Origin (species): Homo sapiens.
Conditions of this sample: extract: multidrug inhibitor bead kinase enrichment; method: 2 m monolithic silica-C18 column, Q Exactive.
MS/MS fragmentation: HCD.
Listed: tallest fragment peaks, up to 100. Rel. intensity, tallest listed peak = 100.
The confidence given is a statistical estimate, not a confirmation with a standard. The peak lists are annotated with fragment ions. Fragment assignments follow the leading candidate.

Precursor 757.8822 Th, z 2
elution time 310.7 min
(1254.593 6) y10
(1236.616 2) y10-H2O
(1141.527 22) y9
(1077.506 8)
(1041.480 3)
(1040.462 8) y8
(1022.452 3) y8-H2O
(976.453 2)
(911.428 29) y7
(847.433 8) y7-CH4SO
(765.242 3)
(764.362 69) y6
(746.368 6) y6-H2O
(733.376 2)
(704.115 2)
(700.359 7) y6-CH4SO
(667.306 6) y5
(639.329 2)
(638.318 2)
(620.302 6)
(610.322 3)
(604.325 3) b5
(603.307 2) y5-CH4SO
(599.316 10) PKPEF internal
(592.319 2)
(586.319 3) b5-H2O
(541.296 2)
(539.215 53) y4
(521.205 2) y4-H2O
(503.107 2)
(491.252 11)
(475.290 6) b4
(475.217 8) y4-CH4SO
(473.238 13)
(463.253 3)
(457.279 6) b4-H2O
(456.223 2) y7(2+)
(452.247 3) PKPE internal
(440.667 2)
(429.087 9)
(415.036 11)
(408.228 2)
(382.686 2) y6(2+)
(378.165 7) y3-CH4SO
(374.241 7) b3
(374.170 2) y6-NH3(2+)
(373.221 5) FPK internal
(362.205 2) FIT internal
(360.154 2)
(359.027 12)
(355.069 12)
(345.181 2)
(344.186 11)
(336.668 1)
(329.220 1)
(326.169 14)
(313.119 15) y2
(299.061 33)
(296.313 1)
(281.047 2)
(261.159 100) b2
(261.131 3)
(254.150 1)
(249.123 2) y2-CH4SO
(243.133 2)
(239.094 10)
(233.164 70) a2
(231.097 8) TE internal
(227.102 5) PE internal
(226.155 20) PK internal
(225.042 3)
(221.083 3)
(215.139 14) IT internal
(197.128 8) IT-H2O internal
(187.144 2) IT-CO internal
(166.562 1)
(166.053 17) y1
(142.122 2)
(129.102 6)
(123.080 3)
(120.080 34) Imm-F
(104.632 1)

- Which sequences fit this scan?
  LFITEFPKPEFM[Oxidation]
Certainty: near certain, 99%

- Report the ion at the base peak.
  What appears at m/z 261.159 is b2, namely the first 2 residues (LF), charge 1+.

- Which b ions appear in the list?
  b2, b3, b4 and b5.

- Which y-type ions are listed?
  y1, y2, y4, y5, y6, y7, y8, y9 and y10.

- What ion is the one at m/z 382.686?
  The peak at m/z 382.686 is the ion y6(2+), which here means the last 6 residues (PKPEFM), charge 2+.